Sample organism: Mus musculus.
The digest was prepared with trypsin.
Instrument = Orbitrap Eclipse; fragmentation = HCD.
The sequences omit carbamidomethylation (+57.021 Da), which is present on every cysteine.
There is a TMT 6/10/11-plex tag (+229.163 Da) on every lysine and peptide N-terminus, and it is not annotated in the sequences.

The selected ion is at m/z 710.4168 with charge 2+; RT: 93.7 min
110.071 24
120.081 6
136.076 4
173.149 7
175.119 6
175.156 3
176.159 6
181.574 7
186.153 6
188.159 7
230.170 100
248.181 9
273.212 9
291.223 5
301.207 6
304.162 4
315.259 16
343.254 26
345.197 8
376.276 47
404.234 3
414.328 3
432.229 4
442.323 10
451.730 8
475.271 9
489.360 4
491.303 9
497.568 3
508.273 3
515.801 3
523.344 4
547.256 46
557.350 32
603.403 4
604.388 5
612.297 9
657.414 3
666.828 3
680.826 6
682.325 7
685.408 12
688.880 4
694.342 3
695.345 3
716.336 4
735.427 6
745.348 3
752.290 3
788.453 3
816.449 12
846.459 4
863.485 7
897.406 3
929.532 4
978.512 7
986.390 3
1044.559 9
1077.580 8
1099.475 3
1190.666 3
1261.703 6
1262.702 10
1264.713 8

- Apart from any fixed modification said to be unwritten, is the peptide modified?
  None.

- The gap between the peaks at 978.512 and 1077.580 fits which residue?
  The residue matching the gap of 99.068 is valine (V), residue mass 99.068.

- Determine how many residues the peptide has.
  8 residues in total.

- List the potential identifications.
  LVDQMIDK (0.99)

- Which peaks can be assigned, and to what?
  230.170 is intact tag, 315.259 is a1, 343.254 is b1, 376.276 is y1, 414.328 is a2, 442.323 is b2, 491.303 is y2, 557.350 is b3, 604.388 is y3, 657.414 is a4, 685.408 is b4, 735.427 is y4, 788.453 is a5, 816.449 is b5, 846.459 is y5-17, 863.485 is y5, 929.532 is b6, 978.512 is y6, 1044.559 is b7, 1077.580 is y7

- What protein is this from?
  Protein diaphanous homolog 1 (Diaph1, O08808), residues 455 to 462.

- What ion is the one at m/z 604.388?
  The peak at m/z 604.388 is the ion y3, which here means the last 3 residues (IDK), charge 1+.

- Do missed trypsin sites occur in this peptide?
  Zero missed sites.

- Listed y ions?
  y1, y2, y3, y4, y5, y6 and y7.